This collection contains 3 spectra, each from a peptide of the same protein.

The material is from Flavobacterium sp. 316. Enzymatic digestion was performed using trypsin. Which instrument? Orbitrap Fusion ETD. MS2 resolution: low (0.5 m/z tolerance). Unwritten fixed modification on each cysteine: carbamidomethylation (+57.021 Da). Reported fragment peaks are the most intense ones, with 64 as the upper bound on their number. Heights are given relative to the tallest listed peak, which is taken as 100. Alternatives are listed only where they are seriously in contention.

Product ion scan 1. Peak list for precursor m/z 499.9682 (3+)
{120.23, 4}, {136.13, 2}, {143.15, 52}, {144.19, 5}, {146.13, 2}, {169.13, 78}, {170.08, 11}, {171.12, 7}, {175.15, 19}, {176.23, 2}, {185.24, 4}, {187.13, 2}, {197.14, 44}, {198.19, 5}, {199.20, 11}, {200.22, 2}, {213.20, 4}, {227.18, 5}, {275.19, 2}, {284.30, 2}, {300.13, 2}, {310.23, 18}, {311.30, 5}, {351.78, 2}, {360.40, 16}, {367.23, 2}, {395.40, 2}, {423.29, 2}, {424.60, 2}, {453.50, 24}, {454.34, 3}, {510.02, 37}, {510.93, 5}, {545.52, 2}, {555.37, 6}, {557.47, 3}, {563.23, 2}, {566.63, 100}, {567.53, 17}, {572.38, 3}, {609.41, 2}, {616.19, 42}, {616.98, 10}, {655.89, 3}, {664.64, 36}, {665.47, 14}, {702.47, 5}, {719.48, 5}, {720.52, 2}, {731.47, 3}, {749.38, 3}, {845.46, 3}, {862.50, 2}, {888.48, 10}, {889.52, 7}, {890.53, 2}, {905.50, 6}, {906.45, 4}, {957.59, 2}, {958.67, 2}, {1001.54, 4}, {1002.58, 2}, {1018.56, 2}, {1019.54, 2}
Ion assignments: 120.23 [imm. F]; 143.15 [a2]; 175.15 [y1]; 360.40 [y6++]; 367.23 [b4]; 453.50 [y8++]; 510.02 [y9++]; 555.37 [y5-NH3]; 566.63 [y10++]; 572.38 [y5]; 616.19 [y11++]; 664.64 [y12++]; 702.47 [y6-NH3]; 719.48 [y6]; 720.52 [y6 isotope]; 888.48 [y8-NH3]; 889.52 [y8-NH3 isotope]; 905.50 [y8]; 906.45 [y8 isotope]; 1018.56 [y9]
Ranking:
1) GIPVLLGEFGAIRR, near certain, 99%

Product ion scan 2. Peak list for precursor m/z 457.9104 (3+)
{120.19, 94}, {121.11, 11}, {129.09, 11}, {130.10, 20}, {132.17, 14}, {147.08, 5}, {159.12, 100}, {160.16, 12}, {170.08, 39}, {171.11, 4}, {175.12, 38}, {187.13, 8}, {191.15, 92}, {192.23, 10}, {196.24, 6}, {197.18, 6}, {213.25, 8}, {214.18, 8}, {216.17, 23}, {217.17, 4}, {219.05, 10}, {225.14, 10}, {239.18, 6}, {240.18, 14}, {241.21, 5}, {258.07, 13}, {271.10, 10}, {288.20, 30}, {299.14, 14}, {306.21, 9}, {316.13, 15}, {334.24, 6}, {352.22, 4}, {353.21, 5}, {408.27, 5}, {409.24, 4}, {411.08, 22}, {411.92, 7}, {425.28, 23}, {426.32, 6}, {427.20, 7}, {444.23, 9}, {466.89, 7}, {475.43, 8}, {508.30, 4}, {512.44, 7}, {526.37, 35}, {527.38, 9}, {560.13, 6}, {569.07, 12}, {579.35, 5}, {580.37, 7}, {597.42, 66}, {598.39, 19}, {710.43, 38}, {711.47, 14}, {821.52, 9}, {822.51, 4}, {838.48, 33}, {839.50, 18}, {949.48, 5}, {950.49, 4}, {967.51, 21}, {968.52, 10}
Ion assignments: 120.19 [imm. F]; 159.12 [imm. W]; 175.12 [y1]; 191.15 [a2]; 213.25 [y3++]; 219.05 [b2]; 271.10 [y2-NH3]; 288.20 [y2]; 299.14 [y5++]; 408.27 [y3-NH3]; 425.28 [y3]; 426.32 [y3 isotope]; 475.43 [y8-H2O++]; 508.30 [y4-H2O]; 526.37 [y4]; 527.38 [y4 isotope]; 579.35 [y5-H2O]; 597.42 [y5]; 598.39 [y5 isotope]; 710.43 [y6]; 711.47 [y6 isotope]; 838.48 [y7]; 839.50 [y7 isotope]; 949.48 [y8-H2O]; 967.51 [y8]; 968.52 [y8 isotope]
Ranking:
1) AFWEQIATHLR, near certain, 99%

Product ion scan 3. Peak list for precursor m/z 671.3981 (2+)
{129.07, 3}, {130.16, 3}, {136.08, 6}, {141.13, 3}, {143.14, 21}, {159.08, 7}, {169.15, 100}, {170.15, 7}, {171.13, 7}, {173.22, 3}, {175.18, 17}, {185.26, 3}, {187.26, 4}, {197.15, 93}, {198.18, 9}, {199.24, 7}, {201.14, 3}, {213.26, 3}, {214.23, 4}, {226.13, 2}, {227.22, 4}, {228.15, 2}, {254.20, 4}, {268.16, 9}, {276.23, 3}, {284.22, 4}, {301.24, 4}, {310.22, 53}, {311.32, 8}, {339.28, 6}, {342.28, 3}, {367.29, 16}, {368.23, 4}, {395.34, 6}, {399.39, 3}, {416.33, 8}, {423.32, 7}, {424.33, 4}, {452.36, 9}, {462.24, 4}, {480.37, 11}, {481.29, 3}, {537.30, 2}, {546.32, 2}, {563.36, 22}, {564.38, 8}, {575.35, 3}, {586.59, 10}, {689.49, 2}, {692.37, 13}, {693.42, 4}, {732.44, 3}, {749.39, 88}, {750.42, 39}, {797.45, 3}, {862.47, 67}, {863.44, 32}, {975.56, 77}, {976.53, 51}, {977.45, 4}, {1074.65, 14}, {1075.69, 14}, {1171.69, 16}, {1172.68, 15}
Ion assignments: 143.14 [a2]; 171.13 [b2]; 175.18 [y1]; 268.16 [b3]; 339.28 [a4]; 342.28 [y3-NH3]; 367.29 [b4]; 368.23 [b4 isotope]; 416.33 [y4]; 452.36 [a5]; 462.24 [b5-H2O]; 480.37 [b5]; 481.29 [b5 isotope]; 546.32 [y5-NH3]; 563.36 [y5]; 564.38 [y5 isotope]; 575.35 [b6-H2O]; 586.59 [y11++]; 692.37 [y6]; 693.42 [y6 isotope]; 732.44 [y7-NH3]; 749.39 [y7]; 750.42 [y7 isotope]; 862.47 [y8]; 863.44 [y8 isotope]; 975.56 [y9]; 976.53 [y9 isotope]; 1074.65 [y10]; 1171.69 [y11]; 1172.68 [y11 isotope]
Ranking:
1) GIPVLLGEFGAIR, near certain, 99%

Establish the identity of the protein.
Putative endoglucanase/xyloglucanase (NU08_1757, A0A444W0R1, Flavobacterium anhuiense).

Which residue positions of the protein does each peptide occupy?
AFWEQIATHLR (262-272), GIPVLLGEFGAIR (413-425), GIPVLLGEFGAIRR (413-426).

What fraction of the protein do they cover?
The protein has 496 residues and they cover 25 of them (5%).